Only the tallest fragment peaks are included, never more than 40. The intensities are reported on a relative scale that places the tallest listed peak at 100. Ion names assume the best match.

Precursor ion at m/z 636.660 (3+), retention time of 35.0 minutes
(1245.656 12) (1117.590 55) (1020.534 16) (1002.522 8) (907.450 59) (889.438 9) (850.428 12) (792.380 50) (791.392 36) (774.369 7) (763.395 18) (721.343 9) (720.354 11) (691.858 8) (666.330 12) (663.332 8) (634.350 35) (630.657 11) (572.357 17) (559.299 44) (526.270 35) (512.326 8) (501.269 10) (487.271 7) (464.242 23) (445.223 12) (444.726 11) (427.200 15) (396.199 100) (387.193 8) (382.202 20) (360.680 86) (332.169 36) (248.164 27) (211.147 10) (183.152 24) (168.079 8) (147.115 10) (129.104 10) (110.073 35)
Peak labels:
y1: 147.115
y2: 248.164
y4: 464.242
y6: 634.350
y7: 763.395
y7^2+: 382.202
y8: 850.428
y9: 907.450
y10: 1020.534
y11: 1117.590
y11^2+: 559.299
y13: 1245.656
y14^2+: 691.858
b5: 427.200
b6: 526.270
b7: 663.332
b7^2+: 332.169
b8: 720.354
b8^2+: 360.680
b9: 791.392
b9^2+: 396.199
b10^2+: 444.726
b11^2+: 501.269
b15^2+: 666.330
y1-H2O: 129.104
y9-H2O: 889.438
y9-H2O^2+: 445.223
y10-H2O: 1002.522
b2-H2O: 168.079
b9-NH3: 774.369
b9-H2O^2+: 387.193
p-H2O^3+: 630.657
int. PL-CO: 183.152
int. PL: 211.147
H immonium: 110.073
Likeliest peptide: QGT(-h2o)SAVHGAPLGSEGISETK - tentative; else QGTS(-h2o)AVHGAPLGSEGISETK - tentative
The peaks do not settle the modification site.
Observed mass: 1906.958 Da

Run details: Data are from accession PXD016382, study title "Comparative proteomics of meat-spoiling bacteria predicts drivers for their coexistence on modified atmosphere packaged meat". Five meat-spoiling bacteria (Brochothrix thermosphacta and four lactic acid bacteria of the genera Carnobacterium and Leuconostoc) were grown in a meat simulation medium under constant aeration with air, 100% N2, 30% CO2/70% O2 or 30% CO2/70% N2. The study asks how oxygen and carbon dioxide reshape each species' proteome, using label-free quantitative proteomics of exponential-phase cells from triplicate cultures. The sample: material: bacterial cells; medium: meat simulation medium; time: exponential growth phase. The protein sample was treated with trypsin for digestion. The peptide ions were fragmented by HCD; the mass spectrometer was Q Exactive HF-X.